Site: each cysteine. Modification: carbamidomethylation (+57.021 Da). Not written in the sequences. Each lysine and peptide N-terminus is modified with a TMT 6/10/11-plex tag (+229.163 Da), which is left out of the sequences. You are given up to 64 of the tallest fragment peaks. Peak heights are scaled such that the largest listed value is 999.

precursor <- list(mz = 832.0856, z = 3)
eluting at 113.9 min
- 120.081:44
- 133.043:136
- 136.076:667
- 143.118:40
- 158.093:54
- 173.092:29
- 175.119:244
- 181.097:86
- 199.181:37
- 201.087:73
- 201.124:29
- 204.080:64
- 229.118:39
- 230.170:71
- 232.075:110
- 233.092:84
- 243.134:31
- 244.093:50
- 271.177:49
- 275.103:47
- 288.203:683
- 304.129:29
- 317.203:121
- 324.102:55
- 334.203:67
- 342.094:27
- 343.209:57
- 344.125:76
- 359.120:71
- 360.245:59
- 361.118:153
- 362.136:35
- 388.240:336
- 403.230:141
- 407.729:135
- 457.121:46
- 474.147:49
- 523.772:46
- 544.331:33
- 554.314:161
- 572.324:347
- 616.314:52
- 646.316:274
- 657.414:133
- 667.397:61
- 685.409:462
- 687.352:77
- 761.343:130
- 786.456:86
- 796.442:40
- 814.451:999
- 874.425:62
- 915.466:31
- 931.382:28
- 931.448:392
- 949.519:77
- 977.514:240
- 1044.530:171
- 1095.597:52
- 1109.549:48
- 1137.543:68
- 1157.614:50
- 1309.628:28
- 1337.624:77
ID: SAPSLEYCAELLGLDQDDLR (firm)
Mods: only the fixed ones
Mass error: +3.6 ppm
Explained intensity: 87%
Bonds covered: 16 of 19
Source protein: Unconventional myosin-VI (Myo6, Q64331)
Location: 368-387
Protein's organism: Mus musculus
Stretches of unproven order: P3-S4, A9-E10, Q16-D17
Marked peaks:
- 120.081:44 n/a
- 133.043:136 imm C(cam)
- 136.076:667 imm Y
- 143.118:40 n/a
- 158.093:54 y1-NH3
- 173.092:29 internal AE-CO
- 175.119:244 y1
- 181.097:86 n/a
- 199.181:37 n/a
- 201.087:73 internal AE
- 201.124:29 internal SL
- 204.080:64 internal CA-CO
- 229.118:39 internal LD
- 230.170:71 tag ion
- 232.075:110 internal CA
- 233.092:84 n/a
- 243.134:31 internal LE
- 244.093:50 internal DQ
- 271.177:49 y2-NH3
- 275.103:47 n/a
- 288.203:683 y2
- 304.129:29 n/a
- 317.203:121 b1
- 324.102:55 internal YC
- 334.203:67 n/a
- 342.094:27 n/a
- 343.209:57 n/a
- 344.125:76 n/a
- 359.120:71 internal DQD
- 360.245:59 a2
- 361.118:153 internal CAE
- 362.136:35 n/a
- 388.240:336 b2
- 403.230:141 y3
- 407.729:135 n/a
- 457.121:46 n/a
- 474.147:49 internal DQDD
- 523.772:46 n/a
- 544.331:33 a4
- 554.314:161 b4-H2O
- 572.324:347 b4
- 616.314:52 n/a
- 646.316:274 y5
- 657.414:133 a5
- 667.397:61 b5-H2O
- 685.409:462 b5
- 687.352:77 n/a
- 761.343:130 y6
- 786.456:86 a6
- 796.442:40 b6-H2O
- 814.451:999 b6
- 874.425:62 y7
- 915.466:31 n/a
- 931.382:28 n/a
- 931.448:392 y8
- 949.519:77 a7
- 977.514:240 b7
- 1044.530:171 y9
- 1095.597:52 n/a
- 1109.549:48 a8
- 1137.543:68 b8
- 1157.614:50 y10
- 1309.628:28 a10
- 1337.624:77 b10
Probably co-isolated: EAADAIDAEGASAPLMELLHSR/3 at m/z 832.76, with 616.314 b4 | 687.352 b5 | 915.466 b7 | 1095.597 y9

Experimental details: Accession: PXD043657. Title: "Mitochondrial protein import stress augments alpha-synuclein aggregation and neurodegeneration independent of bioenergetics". Taxon: Mus musculus. Recorded for this sample: material: spinal cord, Triton X-100 insoluble fraction; extract: 0.5% Triton X-100 insoluble fraction. The protease here was trypsin. Recorded on Orbitrap Fusion Lumos.